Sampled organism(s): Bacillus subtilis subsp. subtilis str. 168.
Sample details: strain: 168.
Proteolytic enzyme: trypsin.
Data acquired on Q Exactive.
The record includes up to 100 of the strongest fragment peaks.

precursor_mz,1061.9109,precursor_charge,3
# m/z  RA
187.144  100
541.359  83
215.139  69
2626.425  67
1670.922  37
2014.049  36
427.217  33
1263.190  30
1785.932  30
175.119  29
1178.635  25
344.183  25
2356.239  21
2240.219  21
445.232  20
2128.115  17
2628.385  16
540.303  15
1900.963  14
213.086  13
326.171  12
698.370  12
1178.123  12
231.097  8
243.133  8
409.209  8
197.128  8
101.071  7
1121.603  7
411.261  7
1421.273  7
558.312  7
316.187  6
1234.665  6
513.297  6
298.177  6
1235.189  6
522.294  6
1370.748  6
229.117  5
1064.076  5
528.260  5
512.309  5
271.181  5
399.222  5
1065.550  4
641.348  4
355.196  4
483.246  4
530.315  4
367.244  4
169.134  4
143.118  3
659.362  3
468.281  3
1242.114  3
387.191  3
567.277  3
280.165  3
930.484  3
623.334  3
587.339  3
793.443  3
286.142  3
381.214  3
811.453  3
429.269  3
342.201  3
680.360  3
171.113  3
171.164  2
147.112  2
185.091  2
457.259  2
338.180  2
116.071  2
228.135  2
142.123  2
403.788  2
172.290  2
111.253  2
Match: TLETLTGIDLIIDDTPEAVILSGFDPIRR
Probability: 0.99
Molecular formula: C142H235N35O47 | Precursor mass error: +1.1 ppm | Explained intensity: 80% | Cleavages seen: 16 of 28 | Protein's organism: Bacillus subtilis | Measured neutral mass: 3182.711 Da
Interpreted peaks: int GI-CO (143.118), int GI (171.113), y1 (175.119), int DP-CO (185.091), a2 (187.144), b2-H2O (197.128), int DP (213.086), b2 (215.139), int ID (229.117), int ET (231.097), int LE (243.133), y4++ (271.181), a3 (316.187), b3-H2O (326.171), int IDL (342.201), b3 (344.183), int PIR (367.244), int GIDL (399.222), b4-H2O (427.217), b4 (445.232), y9-NH3++ (522.294), a5 (530.315), b5-H2O (540.303), y4 (541.359), b5 (558.312), y10++ (587.339), b6-H2O (641.348), b6 (659.362), b7-H2O (698.370), b8-H2O (811.453), y8-NH3 (930.484), y19++ (1064.076), y21++ (1178.123), y21++ isotope (1178.635), y22++ (1234.665), y23++ (1263.190), y15 (1670.922), y16 (1785.932), y17 (1900.963), y18 (2014.049), y20 (2240.219), y24 (2626.425)